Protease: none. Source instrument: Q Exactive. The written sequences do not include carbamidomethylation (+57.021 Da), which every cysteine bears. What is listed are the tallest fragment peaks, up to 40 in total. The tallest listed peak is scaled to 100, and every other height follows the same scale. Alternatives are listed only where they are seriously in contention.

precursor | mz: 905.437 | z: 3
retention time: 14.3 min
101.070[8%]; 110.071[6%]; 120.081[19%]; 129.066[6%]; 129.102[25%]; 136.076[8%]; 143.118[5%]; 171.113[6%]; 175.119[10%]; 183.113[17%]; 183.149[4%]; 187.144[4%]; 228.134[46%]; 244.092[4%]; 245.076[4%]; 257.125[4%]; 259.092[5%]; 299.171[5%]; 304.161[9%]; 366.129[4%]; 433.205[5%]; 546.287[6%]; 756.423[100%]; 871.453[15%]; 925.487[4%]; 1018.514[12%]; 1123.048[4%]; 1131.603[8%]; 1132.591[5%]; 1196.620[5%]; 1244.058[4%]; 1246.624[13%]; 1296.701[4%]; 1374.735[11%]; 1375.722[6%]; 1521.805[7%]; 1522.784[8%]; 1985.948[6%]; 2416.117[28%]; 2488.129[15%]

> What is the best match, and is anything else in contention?
GAVAGDEESYDVFKDLFDPIIEER (confidence 99%)

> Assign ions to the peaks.
ion	m/z
a2	101.07
immonium F	120.08
b2	129.07
immonium Y	136.08
internal-AV-CO	143.12
internal-AV	171.11
y1	175.12
b3	228.13
internal-AGD	244.09
internal-DE	245.08
internal-EE	259.09
b4	299.17
y2	304.16
internal-SYD	366.13
y3	433.21
y4	546.29
y6	756.42
y7	871.45
y8	1018.51
y9	1131.60
y21 2+	1244.06
y10	1246.62
y11	1374.74
y12	1521.81
y16	1985.95
y20	2416.12

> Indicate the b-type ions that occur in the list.
b2, b3 and b4.

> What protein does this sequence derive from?
Creatine kinase B-type (Ckb, Q04447), residues 73 to 96.

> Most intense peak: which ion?
The peak at m/z 756.423 is y6: the last 6 residues (PIIEER), charge 1+.